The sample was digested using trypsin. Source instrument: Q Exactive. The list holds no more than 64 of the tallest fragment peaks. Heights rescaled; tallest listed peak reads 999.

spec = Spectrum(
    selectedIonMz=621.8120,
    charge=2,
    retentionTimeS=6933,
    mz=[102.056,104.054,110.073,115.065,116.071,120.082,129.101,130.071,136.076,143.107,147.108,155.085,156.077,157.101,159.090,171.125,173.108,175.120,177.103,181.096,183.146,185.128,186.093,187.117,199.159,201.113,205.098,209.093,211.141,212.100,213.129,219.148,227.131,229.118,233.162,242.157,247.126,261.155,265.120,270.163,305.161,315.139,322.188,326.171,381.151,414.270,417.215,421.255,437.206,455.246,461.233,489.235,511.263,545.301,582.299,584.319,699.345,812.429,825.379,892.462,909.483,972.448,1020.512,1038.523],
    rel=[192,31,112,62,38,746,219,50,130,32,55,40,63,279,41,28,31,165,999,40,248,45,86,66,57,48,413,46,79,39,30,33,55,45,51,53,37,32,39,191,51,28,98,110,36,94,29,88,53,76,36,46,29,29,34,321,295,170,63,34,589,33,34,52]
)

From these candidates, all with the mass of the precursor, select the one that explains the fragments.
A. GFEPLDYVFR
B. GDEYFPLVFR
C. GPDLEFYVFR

The answer is A. b and y ions matched: 10 for A, 3 for B and 4 for C.

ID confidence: 99%
Interpreted peaks:
| m/z | ion |
|---|---|
| 175.12 | y1+ |
| 322.19 | y2+ |
| 421.26 | y3+ |
| 584.32 | y4+ |
| 699.35 | y5+ |
| 812.43 | y6+ |
| 909.48 | y7+ |
| 455.25 | y7++ |
| 1038.52 | y8+ |
| 205.10 | b2+ |
| 305.16 | y2-NH3+ |
| 892.46 | y7-NH3+ |
| 1020.51 | y8-H2O+ |
| 177.10 | a2+ |
| 229.12 | internal LD |
| 326.17 | internal PLD |
| 489.24 | internal PLDY |
| 102.06 | immonium E |
| 120.08 | immonium F |
| 136.08 | immonium Y |